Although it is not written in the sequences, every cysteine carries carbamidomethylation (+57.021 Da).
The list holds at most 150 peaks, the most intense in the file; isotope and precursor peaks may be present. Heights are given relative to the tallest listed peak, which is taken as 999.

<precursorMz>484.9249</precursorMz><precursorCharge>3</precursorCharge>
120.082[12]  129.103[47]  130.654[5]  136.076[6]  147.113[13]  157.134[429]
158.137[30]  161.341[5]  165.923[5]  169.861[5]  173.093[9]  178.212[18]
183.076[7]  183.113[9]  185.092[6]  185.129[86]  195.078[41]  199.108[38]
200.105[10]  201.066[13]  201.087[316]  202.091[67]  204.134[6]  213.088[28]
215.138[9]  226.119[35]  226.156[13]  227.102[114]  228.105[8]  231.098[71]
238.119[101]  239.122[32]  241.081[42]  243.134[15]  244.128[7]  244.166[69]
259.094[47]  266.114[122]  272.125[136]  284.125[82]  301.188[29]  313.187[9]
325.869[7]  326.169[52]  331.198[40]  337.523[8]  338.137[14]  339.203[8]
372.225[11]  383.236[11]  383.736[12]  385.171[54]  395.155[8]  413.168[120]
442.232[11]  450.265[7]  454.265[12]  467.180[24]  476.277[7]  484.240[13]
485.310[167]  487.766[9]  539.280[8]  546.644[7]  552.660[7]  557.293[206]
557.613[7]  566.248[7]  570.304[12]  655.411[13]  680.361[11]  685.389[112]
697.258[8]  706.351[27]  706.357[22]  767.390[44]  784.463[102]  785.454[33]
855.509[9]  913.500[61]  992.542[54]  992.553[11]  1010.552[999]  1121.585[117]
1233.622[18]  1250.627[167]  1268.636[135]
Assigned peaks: 147.11 = y1 +K, 244.17 = y2 +P, 331.20 = y3 +S, 557.29 = y5 +PE, 685.39 = y6 +K, 784.46 = y7 +V, 913.50 = y8 +E, 1010.55 = y9 +P, 570.30 = y10 2+ +E, 1268.64 = y11 +E, 185.13 = b2 +AI, 129.10 = y1-H2O, 226.16 = y2-H2O, 313.19 = y3-H2O, 442.23 = y4-H2O, 539.28 = y5-H2O, 992.54 = y9-H2O, 1121.59 = y10-H2O, 1250.63 = y11-H2O, 157.13 = a2, 185.09 = int. SP, 199.11 = int. EP-CO, 215.14 = int. IE-CO, 227.10 = int. EP, 231.10 = int. EE-CO, 241.08 = int. EE-H2O, 243.13 = int. IE, 259.09 = int. EE, 326.17 = int. PEV, 454.27 = int. PEVK, 680.36 = int. PEVKPE, 158.14 = a2 13C, 228.11 = int. EP 13C
Leading candidate: AIEEPEVKPESPK (99%)
Modifications: none
Molecular formula: C64H105N15O23
Theoretical neutral mass: 1451.7508 Da
Error: +1.4 ppm
Explained intensity: 64%
Bonds covered: 10 of 12
Observed mass: 1451.753 Da
Order not shown by the fragments: A1-I2, P9-E10

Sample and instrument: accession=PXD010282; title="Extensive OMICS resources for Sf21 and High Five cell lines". Species in the dataset: Spodoptera frugiperda and Trichoplusia ni. Recorded for this sample: strain: High Five; material: cells; extract: tryptic peptides, high pH reversed-phase prefractionated; method: MaxQuant Andromeda peak list, HCD FTMS. The peptides result from digestion with trypsin. The software merged each recognised isotope cluster into one peak at charge 1.